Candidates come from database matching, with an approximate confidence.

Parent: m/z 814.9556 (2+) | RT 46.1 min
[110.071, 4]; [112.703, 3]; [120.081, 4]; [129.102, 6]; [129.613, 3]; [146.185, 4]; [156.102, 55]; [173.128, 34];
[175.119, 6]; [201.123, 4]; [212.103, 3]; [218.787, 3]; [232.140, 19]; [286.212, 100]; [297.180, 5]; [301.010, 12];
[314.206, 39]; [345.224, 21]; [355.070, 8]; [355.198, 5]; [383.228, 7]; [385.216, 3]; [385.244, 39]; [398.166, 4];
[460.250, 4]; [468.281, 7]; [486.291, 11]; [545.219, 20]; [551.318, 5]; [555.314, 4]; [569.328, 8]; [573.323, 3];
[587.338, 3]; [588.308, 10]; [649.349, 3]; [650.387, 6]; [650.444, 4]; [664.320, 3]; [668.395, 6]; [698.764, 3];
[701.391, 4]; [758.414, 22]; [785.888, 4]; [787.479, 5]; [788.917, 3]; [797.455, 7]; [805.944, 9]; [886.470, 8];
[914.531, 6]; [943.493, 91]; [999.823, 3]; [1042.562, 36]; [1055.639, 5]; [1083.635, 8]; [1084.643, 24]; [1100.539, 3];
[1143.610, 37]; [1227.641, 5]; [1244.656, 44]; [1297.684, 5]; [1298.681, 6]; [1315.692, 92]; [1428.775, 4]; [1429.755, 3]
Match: K[Lactyl]IATTVGQGIQDIGR [fairly confident]
Monoisotopic mass: 1627.8893 Da | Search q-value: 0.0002 | Observed mass: 1627.897 Da | Order not shown by the fragments: none
Fragment ions: 173.128 [a1], 175.119 [y1], 201.123 [internal TV], 232.140 [y2], 286.212 [a2], 297.180 [b2-17], 314.206 [b2], 345.224 [y3], 385.244 [b3], 460.250 [y4], 468.281 [b4-18], 486.291 [b4], 569.328 [b5-18], 587.338 [b5], 588.308 [y5], 649.349 [y13-18(2+)], 668.395 [b6-18], 701.391 [y6], 758.414 [y7], 805.944 [precursor-18(2+)], 886.470 [y8], 943.493 [y9], 1042.562 [y10], 1143.610 [y11], 1244.656 [y12], 1297.684 [y13-18], 1298.681 [y13-18 isotope], 1315.692 [y13], 1428.775 [y14]

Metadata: Organism of origin: Frankliniella sp. BIOUG14947-G11. Survey of lysine lactylation across the proteome of the western flower thrips, a vector of plant viruses. Whole thrips proteins were digested and lactylated peptides were enriched with an anti-lactyllysine antibody; there are no experimental groups. The sample: material: whole insect; extract: anti-lactyllysine immunoaffinity enrichment. Proteins were subjected to digestion with trypsin. Fragmentation by HCD; spectra measured on Q Exactive HF.